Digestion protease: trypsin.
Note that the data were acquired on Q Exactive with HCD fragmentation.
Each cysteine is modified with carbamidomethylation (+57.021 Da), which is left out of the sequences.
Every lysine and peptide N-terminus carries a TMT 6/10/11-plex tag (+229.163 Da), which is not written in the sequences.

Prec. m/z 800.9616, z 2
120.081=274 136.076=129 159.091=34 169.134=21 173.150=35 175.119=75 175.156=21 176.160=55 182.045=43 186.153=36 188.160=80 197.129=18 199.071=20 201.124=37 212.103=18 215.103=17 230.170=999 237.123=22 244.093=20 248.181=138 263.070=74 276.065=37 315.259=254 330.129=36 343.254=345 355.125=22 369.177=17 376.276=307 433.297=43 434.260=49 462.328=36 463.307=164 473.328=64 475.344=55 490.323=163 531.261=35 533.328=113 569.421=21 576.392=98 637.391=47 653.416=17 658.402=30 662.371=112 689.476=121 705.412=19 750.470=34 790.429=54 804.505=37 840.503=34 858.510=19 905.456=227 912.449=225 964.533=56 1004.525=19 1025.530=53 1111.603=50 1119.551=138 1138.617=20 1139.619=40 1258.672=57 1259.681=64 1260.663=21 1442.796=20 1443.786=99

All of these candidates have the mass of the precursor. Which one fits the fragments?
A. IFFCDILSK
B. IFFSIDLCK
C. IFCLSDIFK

Option A: IFFCDILSK.

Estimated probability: 99%
Explained peaks: 120.08 -> imm(F), 201.12 -> int LS, 230.17 -> whole tag, 276.07 -> int CD, 315.26 -> a1, 343.25 -> b1, 376.28 -> y1, 462.33 -> a2, 463.31 -> y2, 490.32 -> b2, 576.39 -> y3, 637.39 -> b3, 689.48 -> y4, 804.51 -> y5, 912.45 -> b5, 964.53 -> y6, 1025.53 -> b6, 1111.60 -> y7, 1138.62 -> b7, 1258.67 -> y8, 1259.68 -> y8 isotope